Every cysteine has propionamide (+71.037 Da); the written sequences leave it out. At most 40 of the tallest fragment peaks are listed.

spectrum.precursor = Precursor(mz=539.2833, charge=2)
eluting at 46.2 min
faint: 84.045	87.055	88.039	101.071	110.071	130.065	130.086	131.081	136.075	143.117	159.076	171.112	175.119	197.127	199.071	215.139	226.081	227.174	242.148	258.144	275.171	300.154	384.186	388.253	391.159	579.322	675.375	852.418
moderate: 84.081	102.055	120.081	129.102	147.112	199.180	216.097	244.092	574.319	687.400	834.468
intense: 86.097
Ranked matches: {"NEFLGELQK": "99%"}
Elemental formula: C48H76N12O16; Explained intensity: 75%; Backbone bonds with an ion: 6 of 8; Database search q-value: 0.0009; Precursor neutral mass: 1076.552 Da; Order not shown by the fragments: N1-E2, G5-E6
Fragment matches: 86.097 -> L/I immonium, 216.097 -> a2+, 120.081 -> F immonium, 244.092 -> b2+, 84.081 -> K-NH3 immonium, 574.319 -> y5+, 129.102 -> y1-H2O+, 834.468 -> y7+, 147.112 -> y1+, 102.055 -> E immonium, 687.400 -> y6+, 87.055 -> a1+, 391.159 -> b3+, 84.045 -> E-H2O immonium, 226.081 -> b2-H2O+, 130.086 -> y1-NH3+, 258.144 -> y2-NH3+, 143.117 -> int. LG-CO, 388.253 -> y3+, 101.071 -> Q immonium, 275.171 -> y2+, 300.154 -> int. LGE, 171.112 -> int. LG, 242.148 -> int. LQ

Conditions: This one is from Homo sapiens. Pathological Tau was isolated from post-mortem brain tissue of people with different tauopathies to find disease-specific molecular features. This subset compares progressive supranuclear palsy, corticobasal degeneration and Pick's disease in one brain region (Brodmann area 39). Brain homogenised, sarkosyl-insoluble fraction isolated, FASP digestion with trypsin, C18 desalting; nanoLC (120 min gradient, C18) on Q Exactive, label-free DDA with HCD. Sample conditions: material: brain tissue, Brodmann area 39; extract: sarkosyl-insoluble fraction; clinical group: Pick's disease. Protein cleavage by trypsin. Note that the data were acquired on Q Exactive HF with HCD fragmentation.